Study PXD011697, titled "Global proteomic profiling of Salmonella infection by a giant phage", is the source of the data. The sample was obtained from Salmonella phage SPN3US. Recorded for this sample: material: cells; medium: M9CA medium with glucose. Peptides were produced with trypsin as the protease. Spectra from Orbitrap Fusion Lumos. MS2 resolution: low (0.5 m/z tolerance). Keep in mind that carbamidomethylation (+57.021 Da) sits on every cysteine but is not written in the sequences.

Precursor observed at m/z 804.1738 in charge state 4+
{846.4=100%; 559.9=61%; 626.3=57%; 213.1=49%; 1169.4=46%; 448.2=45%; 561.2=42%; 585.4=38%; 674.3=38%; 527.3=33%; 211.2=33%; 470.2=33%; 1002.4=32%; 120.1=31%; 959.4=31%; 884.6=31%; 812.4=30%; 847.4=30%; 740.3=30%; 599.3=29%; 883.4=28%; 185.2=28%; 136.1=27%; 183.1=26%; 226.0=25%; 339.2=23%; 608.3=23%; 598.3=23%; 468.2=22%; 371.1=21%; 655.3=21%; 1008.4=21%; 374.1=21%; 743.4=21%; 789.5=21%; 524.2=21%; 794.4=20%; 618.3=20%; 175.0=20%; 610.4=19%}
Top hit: DKPTNVLSFPFEAPAGIEMPLLGDLIICR
Match probability: 0.90
PTMs: only the fixed ones
Matched intensity: 46%
Backbone bonds with an ion: 11 of 28
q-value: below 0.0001
Matched peaks:
| m/z | ion |
|---|---|
| 120.1 | imm. F |
| 175.0 | y1+ |
| 226.0 | b2-H2O+ |
| 448.2 | y3+ |
| 561.2 | y4+ |
| 585.4 | y10++ |
| 655.3 | b6+ |
| 674.3 | y5+ |
| 740.3 | a7+ |
| 789.5 | y6+ |
| 846.4 | y7+ |
| 847.4 | y7+ isotope |
| 884.6 | y16++ |
| 959.4 | y8+ |
| 1002.4 | b9+ |
| 1169.4 | y10+ |